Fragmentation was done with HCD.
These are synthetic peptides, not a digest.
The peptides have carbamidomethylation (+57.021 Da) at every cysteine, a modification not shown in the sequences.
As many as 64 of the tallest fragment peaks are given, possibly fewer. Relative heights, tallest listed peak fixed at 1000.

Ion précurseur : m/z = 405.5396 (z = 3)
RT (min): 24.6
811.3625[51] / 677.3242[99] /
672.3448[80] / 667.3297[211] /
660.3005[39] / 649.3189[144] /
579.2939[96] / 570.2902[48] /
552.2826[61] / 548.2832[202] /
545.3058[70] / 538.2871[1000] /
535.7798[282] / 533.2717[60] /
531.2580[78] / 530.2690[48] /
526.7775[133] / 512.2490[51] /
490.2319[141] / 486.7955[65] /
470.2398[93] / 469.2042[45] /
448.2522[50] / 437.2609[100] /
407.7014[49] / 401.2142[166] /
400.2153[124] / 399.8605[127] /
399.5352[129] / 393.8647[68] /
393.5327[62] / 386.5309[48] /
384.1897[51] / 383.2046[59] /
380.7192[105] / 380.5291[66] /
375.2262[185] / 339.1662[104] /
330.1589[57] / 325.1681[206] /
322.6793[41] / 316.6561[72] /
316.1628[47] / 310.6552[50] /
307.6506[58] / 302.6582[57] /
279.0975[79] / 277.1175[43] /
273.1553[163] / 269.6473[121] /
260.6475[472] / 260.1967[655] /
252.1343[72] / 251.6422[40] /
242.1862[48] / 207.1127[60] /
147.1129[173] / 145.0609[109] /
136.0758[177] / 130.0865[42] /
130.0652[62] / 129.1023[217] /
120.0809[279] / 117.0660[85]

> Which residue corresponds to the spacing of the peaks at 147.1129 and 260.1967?
Peak-to-peak difference 113.0838; matches leucine or isoleucine (L/I), residue mass 113.0841.

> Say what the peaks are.
y1 +K 147.1129; y2 +I 260.1967; y3 +D 375.2262; y4 +Y 538.2871; y4++ 269.6473; y5 +E 667.3297; y6++ +F 407.7014; y8++ +KQ 535.7798; y9++ +S 579.2939; y9+++ 386.5309; b2 +GS 145.0609; b3 +K 273.1553; b4 +Q 401.2142; b5 +F 548.2832; b6 +E 677.3242; b6++ 339.1662; y1-H2O 129.1023; y1-NH3 130.0865; y2-H2O 242.1862; y5-H2O 649.3189; y8-H2O++ 526.7775; y9-H2O++ 570.2902; b4-H2O 383.2046; b4-NH3 384.1897; b5-H2O 530.2690; b5-NH3 531.2580; b6-NH3 660.3005; b6-H2O++ 330.1589; b8-H2O++ 469.2042; a2 117.0660; p-H2O+++ 399.5352; p-NH3+++ 399.8605; internal-FE 277.1175; internal-YD 279.0975; internal-KQFE 533.2717; imm. F 120.0809; imm. Y 136.0758

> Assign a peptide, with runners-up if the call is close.
GSKQFEYDIK
Est. probability: 0.99